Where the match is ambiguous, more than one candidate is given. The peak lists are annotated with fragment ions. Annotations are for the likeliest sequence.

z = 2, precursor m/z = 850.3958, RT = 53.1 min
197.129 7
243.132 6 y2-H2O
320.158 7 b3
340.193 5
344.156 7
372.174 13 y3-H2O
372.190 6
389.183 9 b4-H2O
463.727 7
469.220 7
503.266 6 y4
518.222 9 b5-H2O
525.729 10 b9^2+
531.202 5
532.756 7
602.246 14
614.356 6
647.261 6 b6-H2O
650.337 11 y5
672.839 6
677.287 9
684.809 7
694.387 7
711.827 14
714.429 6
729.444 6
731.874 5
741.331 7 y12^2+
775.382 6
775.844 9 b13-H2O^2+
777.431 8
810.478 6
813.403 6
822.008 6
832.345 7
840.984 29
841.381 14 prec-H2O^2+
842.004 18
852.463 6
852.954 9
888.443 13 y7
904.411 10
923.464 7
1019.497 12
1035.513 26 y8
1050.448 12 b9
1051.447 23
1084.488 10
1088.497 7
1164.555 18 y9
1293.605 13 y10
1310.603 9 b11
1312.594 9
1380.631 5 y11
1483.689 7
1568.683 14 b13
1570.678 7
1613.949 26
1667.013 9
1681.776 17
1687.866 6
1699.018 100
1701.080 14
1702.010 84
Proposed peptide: AFTSEEFTHFLEEL
How sure: very high, 99%
PTMs: none
Chemical formula: C79H110N16O26
Precursor error: -0.4 ppm
Share of listed intensity explained: 27%
Cleavages seen: 10 of 13
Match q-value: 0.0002
Organism: Escherichia coli
Measured neutral mass: 1698.777 Da
Cleavage: one end was not made by the enzyme
Order not fixed by the main ion series: A1-F2, T8-H9

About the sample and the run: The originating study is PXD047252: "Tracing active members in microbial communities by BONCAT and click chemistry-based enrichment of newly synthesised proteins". Species in the dataset: Saccharomyces cerevisiae and Escherichia coli str. K-12 substr. W3110. Conditions of this sample: extract: newly synthesised protein eluate (amino acid-blocked streptavidin beads). Digestion of the proteins employed trypsin. The experiment used Bruker Daltonics timsTOF series as its mass spectrometer.